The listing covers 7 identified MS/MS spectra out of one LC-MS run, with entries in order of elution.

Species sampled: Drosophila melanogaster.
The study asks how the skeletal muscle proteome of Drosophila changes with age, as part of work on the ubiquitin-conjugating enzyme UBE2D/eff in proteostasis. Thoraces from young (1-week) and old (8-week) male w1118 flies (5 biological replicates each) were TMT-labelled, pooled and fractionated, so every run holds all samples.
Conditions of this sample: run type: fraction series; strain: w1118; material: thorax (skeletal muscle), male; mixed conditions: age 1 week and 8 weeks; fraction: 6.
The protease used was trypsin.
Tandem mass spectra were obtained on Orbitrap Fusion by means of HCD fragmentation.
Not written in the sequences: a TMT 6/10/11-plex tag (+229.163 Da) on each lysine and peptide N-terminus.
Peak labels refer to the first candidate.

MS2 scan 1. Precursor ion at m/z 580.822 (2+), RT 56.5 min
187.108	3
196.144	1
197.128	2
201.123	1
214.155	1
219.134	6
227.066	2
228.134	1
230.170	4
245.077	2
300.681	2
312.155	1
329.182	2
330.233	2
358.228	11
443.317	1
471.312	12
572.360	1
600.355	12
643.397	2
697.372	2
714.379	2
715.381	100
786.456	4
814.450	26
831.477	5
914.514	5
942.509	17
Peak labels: y2-H2O 201.123, y2 219.134, internal ED-H2O 227.066, internal VQ 228.134, cleaved tag 230.170, internal ED 245.077, y3-H2O 329.182, a1 330.233, b1 358.228, a2 443.317, b2 471.312, a3 572.360, b3 600.355, b4-H2O 697.372, b4 715.381, a5 786.456, b5 814.450, a6 914.514, b6 942.509
Hits:
* QLEDVQLS - 0.98
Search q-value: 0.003
Precursor neutral mass: 1159.629 Da

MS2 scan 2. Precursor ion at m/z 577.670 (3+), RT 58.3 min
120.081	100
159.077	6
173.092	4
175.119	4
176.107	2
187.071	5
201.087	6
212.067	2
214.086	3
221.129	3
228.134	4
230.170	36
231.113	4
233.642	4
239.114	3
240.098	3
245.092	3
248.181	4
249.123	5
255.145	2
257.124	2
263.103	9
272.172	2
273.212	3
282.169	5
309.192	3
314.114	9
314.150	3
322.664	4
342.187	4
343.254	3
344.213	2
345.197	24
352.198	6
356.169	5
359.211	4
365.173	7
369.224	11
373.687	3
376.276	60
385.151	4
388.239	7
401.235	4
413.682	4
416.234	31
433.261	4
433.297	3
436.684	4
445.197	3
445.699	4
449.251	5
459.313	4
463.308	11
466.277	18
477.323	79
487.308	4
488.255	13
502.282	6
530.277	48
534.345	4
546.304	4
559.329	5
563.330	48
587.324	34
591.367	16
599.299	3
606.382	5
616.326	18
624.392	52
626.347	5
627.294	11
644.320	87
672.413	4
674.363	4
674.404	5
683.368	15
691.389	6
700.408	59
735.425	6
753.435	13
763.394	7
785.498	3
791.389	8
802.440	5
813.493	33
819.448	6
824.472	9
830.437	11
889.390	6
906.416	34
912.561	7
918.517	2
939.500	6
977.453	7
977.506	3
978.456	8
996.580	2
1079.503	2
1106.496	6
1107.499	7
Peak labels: y1 175.119, cleaved tag 230.170, y4^2 233.642, y2-NH3 255.145, y2 272.172, y5^2 282.169, y3-NH3 352.198, b1 359.211, y3 369.224, y4-NH3 449.251, y4 466.277, b2 488.255, y5-NH3 546.304, a3 559.329, y5 563.330, b3 587.324, a4 672.413, y6-NH3 674.363, y6 691.389, b4 700.408, a5 785.498, b5 813.493, y7 819.448, b6 912.561, y8 918.517
Hits:
* EEVIIVQQPPPPR - 0.99
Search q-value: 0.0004
Precursor neutral mass: 1729.988 Da
Further peaks fit a co-eluting peptide: DANNFDAEFTK, 3+, precursor 577.30. Ions: y1 376.276, b2 416.234, y2 477.323, b3 530.277, y3 624.392, b4 644.320, y4 753.435, b5 791.389, y5 824.472, b6 906.416, y6 939.500, b7 977.453, b8 1106.496

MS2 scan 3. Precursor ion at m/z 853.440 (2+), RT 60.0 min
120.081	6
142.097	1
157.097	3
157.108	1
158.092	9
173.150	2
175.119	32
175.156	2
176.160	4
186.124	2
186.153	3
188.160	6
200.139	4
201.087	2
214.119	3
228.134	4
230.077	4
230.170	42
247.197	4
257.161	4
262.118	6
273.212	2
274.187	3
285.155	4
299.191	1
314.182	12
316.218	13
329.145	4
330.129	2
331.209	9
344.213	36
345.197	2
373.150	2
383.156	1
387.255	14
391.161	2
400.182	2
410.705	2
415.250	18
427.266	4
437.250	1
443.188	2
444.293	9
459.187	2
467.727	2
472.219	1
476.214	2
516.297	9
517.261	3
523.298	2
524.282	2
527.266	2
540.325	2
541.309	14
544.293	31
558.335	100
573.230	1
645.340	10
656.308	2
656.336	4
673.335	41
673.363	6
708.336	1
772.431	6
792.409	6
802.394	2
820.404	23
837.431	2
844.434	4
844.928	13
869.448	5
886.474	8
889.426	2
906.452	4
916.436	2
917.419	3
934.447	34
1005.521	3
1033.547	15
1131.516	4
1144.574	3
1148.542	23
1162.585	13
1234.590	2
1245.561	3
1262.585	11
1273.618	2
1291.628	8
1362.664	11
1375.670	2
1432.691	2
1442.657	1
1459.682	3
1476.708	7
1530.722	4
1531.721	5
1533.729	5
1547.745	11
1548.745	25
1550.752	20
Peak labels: F immonium 120.081, internal GV 157.097, y1-H2O 157.108, y1-NH3 158.092, y1 175.119, internal NV-CO 186.124, internal NI-CO 200.139, internal AE 201.087, internal NV 214.119, internal NI 228.134, internal DN 230.077, cleaved tag 230.170, y2-NH3 257.161, internal FN 262.118, y2 274.187, internal NIG 285.155, y3-NH3 314.182, a1 316.218, internal NVD 329.145, internal AEE 330.129, y3 331.209, b1 344.213, internal EFN-H2O 373.150, a2 387.255, internal EFN 391.161, internal DNIG 400.182, b2 415.250, y4-NH3 427.266, internal NVDN 443.188, y4 444.293, internal FNVD 476.214, a3 516.297, b3-NH3 527.266, y5-NH3 541.309, b3 544.293, y5 558.335, a4 645.340, b4-NH3 656.308, y6-NH3 656.336, b4 673.335, y6 673.363, y7 772.431, a5 792.409, b5-H2O 802.394, b5 820.404, prec-H2O^2 844.434, prec-NH3^2 844.928, y8-NH3 869.448, y8 886.474, a6 906.452, b6-H2O 916.436, b6-NH3 917.419, b6 934.447, y9 1033.547, b8-NH3 1131.516, y10-H2O 1144.574, b8 1148.542, y10 1162.585, a9 1234.590, b9-NH3 1245.561, b9 1262.585, y11-H2O 1273.618, y11 1291.628, y12 1362.664, b10 1375.670, b11 1432.691
Hits:
* NAEEFNVDNIGVR - 0.99
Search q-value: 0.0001
Precursor neutral mass: 1704.865 Da

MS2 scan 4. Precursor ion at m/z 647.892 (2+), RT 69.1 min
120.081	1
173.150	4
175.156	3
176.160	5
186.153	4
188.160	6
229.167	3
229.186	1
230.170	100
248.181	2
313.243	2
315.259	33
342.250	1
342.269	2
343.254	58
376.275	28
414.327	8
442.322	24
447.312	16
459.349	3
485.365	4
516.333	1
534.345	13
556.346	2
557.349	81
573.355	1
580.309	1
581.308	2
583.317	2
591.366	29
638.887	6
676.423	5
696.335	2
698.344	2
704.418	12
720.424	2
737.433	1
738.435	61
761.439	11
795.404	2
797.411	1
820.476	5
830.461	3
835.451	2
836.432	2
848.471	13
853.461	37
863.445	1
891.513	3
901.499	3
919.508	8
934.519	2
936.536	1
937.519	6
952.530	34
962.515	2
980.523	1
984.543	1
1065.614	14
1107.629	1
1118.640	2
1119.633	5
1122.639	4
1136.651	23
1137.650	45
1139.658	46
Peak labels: F immonium 120.081, cleaved tag 230.170, a1 315.259, b1 343.254, y1 376.275, a2 414.327, b2 442.322, y2 447.312, y3-H2O 516.333, y3 534.345, b3 557.349, y4-H2O 573.355, y4 591.366, prec-H2O^2 638.887, a4 676.423, b4 704.418, y5-H2O 720.424, y5 738.435, b5 761.439, a6 820.476, b6-H2O 830.461, y6-H2O 835.451, y6-NH3 836.432, b6 848.471, y6 853.461, a7 891.513, b7-H2O 901.499, b7 919.508, y7-H2O 934.519, y7 952.530
Hits:
* LVDFGSAK - 0.99
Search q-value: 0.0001
Precursor neutral mass: 1293.769 Da

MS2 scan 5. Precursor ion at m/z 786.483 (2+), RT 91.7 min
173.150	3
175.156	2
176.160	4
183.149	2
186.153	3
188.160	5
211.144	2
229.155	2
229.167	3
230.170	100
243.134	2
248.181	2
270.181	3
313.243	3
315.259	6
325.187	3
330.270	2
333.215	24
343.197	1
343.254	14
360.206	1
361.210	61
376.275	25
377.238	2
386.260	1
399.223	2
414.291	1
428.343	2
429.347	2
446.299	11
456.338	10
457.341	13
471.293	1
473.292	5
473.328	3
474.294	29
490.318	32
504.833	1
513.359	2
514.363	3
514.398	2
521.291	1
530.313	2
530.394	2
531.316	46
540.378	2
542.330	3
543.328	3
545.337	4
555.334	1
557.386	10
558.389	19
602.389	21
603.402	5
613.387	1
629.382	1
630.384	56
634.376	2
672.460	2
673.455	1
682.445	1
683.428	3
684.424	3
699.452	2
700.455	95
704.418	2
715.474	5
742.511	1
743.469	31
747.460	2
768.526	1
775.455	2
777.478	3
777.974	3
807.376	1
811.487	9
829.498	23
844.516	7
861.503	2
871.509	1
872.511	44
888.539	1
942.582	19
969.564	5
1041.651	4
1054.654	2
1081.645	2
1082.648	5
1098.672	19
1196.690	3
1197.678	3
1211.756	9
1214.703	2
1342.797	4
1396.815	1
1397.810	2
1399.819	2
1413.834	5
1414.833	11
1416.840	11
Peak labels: internal PI-CO 183.149, internal PI 211.144, cleaved tag 230.170, internal IE 243.134, internal IGV 270.181, internal PIN 325.187, a1 333.215, b1 361.210, y1 376.275, internal GVIE 399.223, a2 446.299, y2-NH3 473.292, b2 474.294, y2 490.318, b3 531.316, a4 602.389, y3 603.402, b4 630.384, y4-H2O 682.445, y4-NH3 683.428, y4 700.455, a5 715.474, b5 743.469, prec-H2O^2 777.478, prec-NH3^2 777.974, y5-H2O 811.487, y5 829.498, a6 844.516, b6 872.511, y6 942.582, b7 969.564, y7 1041.651, a8 1054.654, y8-NH3 1081.645, b8 1082.648, y8 1098.672, b9 1196.690, y9 1211.756
Hits:
* MIGVIEPINK - 0.99
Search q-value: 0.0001
Precursor neutral mass: 1570.951 Da

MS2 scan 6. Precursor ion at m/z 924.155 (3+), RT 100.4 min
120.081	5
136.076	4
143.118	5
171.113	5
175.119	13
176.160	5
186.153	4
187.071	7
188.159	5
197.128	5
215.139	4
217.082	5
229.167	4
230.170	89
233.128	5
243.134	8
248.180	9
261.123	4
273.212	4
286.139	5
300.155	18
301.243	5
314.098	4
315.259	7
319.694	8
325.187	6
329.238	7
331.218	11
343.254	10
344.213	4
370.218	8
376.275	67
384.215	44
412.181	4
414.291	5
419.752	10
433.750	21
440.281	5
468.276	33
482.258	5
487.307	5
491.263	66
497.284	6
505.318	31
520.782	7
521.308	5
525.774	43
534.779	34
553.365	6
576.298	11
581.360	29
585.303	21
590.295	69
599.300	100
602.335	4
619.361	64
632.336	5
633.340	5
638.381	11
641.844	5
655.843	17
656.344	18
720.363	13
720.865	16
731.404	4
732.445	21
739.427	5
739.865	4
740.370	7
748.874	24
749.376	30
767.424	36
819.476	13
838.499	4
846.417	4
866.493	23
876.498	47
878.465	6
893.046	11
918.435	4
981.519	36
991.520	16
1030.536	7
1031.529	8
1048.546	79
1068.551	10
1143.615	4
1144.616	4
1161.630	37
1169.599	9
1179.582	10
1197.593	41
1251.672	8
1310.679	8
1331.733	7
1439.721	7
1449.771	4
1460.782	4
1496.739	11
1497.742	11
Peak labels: internal LG-CO 143.118, internal LG 171.113, internal GE 187.071, internal EI-CO 215.139, internal SE 217.082, cleaved tag 230.170, internal EI 243.134, internal GEV 286.139, internal LGE 300.155, b4^2 319.694, b1 331.218, y1 376.275, b5^2 384.215, b6^2 433.750, a2 440.281, b2 468.276, b7-H2O^2 482.258, y2-H2O 487.307, b7^2 491.263, y2 505.318, b8-H2O^2 525.774, b8^2 534.779, a3 553.365, b3 581.360, b9-H2O^2 590.295, b9^2 599.300, y3-NH3 602.335, y3 619.361, b4 638.381, b10^2 655.843, b10^2 13C 656.344, b11^2 720.363, b11^2 13C 720.865, y4 732.445, a5 739.427, b12-H2O^2 739.865, b12-H2O^2 13C 740.370, b12^2 748.874, b12^2 13C 749.376, b5 767.424, y5 819.476, a6 838.499, b6 866.493, y6 876.498, b7 981.519, y7 991.520, y8-H2O 1030.536, y8 1048.546, b8 1068.551, y9-H2O 1143.615, y9-H2O 13C 1144.616, y9 1161.630, a9 1169.599, b9-H2O 1179.582, b9 1197.593, b10 1310.679, y11 1331.733, b11 1439.721, y12 1460.782, b12 1496.739, b12 13C 1497.742
Hits:
* THLGEVDSEIEGILGDGSINEK - 0.99
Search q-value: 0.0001
Precursor neutral mass: 2769.443 Da

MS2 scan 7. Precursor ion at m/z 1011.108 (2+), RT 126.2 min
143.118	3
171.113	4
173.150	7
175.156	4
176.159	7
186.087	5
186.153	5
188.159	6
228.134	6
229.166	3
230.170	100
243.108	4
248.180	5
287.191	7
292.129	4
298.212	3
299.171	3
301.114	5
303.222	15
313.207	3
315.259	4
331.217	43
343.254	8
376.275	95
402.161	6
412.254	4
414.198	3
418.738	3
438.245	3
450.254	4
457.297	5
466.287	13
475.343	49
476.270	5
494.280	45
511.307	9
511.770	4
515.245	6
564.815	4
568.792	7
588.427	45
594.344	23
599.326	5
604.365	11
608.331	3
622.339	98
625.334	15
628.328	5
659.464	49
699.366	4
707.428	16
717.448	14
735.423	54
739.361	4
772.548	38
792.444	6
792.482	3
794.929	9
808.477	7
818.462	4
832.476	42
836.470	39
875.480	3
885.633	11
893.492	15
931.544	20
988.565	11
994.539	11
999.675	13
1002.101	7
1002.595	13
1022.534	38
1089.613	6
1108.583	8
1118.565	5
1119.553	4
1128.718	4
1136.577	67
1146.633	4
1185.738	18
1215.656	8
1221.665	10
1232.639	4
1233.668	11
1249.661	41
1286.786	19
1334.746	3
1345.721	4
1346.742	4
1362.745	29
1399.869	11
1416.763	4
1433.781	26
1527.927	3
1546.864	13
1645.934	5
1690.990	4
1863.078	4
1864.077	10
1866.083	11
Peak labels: internal NI 228.134, cleaved tag 230.170, internal YQ 292.129, internal ILA 298.212, internal GEN 301.114, a1 303.222, b1 331.217, y1 376.275, internal TGEN 402.161, internal NILA 412.254, internal GENI 414.198, a2 466.287, y2 475.343, b2-H2O 476.270, b2 494.280, y3 588.427, a3 594.344, b3 622.339, y4 659.464, a4 707.428, b4 735.423, y5 772.548, a5 808.477, b5-H2O 818.462, b5 836.470, b6-H2O 875.480, y6 885.633, b6 893.492, a7 994.539, y7 999.675, prec-H2O^2 1002.101, prec-NH3^2 1002.595, b7 1022.534, a8 1108.583, b8-H2O 1118.565, b8-NH3 1119.553, y8 1128.718, b8 1136.577, y9 1185.738, a9 1221.665, b9-NH3 1232.639, b9 1249.661, y10 1286.786, a10 1334.746, b10-NH3 1345.721, b10 1362.745, y11 1399.869, b11-NH3 1416.763, b11 1433.781, y12 1527.927, b12 1546.864, b13 1645.934, y13 1690.990
Hits:
* TYQLTGENILALVK - 0.99
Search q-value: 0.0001
Precursor neutral mass: 2020.201 Da